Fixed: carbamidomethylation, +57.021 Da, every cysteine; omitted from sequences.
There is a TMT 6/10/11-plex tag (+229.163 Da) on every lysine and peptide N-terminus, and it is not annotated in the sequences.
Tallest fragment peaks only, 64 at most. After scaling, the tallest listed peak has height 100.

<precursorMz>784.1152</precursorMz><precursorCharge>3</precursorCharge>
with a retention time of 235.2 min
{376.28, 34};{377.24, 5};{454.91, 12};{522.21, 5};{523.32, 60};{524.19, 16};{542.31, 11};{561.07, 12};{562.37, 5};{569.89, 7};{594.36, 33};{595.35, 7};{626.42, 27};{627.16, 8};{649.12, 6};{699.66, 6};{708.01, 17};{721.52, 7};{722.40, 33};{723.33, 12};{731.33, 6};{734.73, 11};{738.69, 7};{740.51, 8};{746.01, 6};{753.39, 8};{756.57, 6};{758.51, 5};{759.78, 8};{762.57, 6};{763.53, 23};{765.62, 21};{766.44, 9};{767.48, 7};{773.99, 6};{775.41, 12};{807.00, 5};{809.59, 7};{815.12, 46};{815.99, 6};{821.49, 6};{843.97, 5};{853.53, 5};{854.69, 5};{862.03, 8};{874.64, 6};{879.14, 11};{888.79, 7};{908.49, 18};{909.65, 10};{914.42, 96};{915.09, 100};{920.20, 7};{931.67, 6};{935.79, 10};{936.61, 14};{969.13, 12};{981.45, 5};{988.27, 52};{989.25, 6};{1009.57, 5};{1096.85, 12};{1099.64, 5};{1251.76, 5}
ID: QALGPLVTELYDVQAFK, 99%
Monoisotopic mass: 2349.3350 Da | Backbone bonds with an ion: 12 of 16 | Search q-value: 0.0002 | Protein's organism: Rattus norvegicus | Neutral mass: 2349.324 Da
Ions assigned:
376.28  y1
377.24  y1 isotope
454.91  b7++
523.32  y2
524.19  y2 isotope
542.31  b3
561.07  b9-H2O++
569.89  b9++
594.36  y3
595.35  y3 isotope
626.42  b10++
708.01  b11++
722.40  y4
723.33  y4 isotope
765.62  b12++
809.59  b6
815.12  b13++
821.49  y5
879.14  b14++
908.49  b7
909.65  b7 isotope
914.42  b15++
936.61  y6
988.27  b16++
1009.57  b8
1099.64  y7
1251.76  b10

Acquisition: Sample organism: Rattus norvegicus. Conditions of this sample: strain: Han Wistar (RjHan:WI); time: 12 weeks on diet; diet: CDAA and CSAA animals mixed in one TMT plex. Proteolysis: trypsin. MS instrument: Orbitrap Fusion Lumos | fragmentation: CID. The fragment scans are low resolution (about ±0.5 m/z).